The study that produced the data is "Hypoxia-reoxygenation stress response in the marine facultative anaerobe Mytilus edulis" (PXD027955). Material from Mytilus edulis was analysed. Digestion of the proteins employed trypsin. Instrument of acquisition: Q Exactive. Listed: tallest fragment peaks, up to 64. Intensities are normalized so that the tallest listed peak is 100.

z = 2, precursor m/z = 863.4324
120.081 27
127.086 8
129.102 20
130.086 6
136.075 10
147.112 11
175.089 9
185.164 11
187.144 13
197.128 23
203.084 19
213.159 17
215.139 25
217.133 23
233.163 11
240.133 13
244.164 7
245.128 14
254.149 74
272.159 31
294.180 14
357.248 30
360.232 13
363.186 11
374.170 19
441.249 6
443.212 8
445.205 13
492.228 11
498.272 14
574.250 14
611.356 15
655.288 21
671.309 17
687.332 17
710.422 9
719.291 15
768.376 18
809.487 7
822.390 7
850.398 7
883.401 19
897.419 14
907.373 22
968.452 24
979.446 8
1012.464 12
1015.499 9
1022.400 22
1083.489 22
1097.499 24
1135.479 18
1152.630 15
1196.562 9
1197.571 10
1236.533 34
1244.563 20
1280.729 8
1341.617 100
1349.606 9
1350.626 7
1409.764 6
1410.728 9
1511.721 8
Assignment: ITGLPFEAELYESEK - 99%
Modifications: none
Molecular formula: C79H120N16O27
Theoretical neutral mass: 1724.8509 Da
Share of listed intensity explained: 59%
Bond coverage: 12 of 14
Taxon: Mytilus edulis
Measured neutral mass: 1724.850 Da
Annotated peaks: 1341.62 -> y11, 254.15 -> b3-H2O, 272.16 -> b3, 120.08 -> imm(F), 215.14 -> b2, 968.45 -> y8, 1097.50 -> y9, 217.13 -> PF-CO internal, 197.13 -> b2-H2O, 655.29 -> y5, 129.10 -> y1-H2O, 1244.56 -> y10, 374.17 -> PFE internal, 768.38 -> y6, 687.33 -> PFEAEL internal, 671.31 -> y11++, 611.36 -> b6-H2O, 897.42 -> y7, 245.13 -> PF internal, 574.25 -> PFEAE internal, 187.14 -> a2, 445.21 -> PFEA internal, 492.23 -> y4, 147.11 -> y1, 363.19 -> y3, 136.08 -> imm(Y), 443.21 -> EAEL internal, 1511.72 -> y13, 244.16 -> a3, 130.09 -> y1-NH3
Further peaks fit a co-eluting peptide: AMIEKDEVVVIGFFK (2+, m/z 862.97): 203.08 -> b2, 294.18 -> y2, 441.25 -> y3, 498.27 -> y4, 710.42 -> y6, 809.49 -> y7, 1152.63 -> y10, 1409.76 -> y12